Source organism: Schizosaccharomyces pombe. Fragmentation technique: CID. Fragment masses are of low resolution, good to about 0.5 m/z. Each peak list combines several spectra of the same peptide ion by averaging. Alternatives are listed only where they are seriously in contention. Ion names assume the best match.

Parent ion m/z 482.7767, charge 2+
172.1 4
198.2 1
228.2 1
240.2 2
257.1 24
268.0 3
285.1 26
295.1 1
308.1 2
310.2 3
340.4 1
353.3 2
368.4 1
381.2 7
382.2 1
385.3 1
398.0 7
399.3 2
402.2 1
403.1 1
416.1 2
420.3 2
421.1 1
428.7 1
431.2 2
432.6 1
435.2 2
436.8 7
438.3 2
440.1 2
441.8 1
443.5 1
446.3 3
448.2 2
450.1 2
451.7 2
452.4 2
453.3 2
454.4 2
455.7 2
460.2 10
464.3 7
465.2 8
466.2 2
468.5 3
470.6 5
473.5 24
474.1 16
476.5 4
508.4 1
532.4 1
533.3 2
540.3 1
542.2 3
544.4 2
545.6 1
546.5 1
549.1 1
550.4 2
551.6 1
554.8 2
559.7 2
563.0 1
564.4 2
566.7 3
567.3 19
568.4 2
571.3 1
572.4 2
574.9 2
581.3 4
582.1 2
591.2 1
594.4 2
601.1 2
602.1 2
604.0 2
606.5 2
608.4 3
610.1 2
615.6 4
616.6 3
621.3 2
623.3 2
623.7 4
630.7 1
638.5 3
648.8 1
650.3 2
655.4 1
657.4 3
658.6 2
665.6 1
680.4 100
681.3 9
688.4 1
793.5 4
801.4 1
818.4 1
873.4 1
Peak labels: 310.2 = y2; 567.3 = y5; 680.4 = y6; 285.1 = b3; 542.2 = b6; 268.0 = b3-NH3; 381.2 = b4-NH3; 257.1 = a3; 473.5 = parent-H2O^2; 382.2 = b4-NH3 M+1; 568.4 = y5 M+1; 681.3 = y6 M+1
Proposed sequence: NLGIGSLYK
Assignment confidence: low, 55%
Next best: NGLIGSLYK (low, 45%)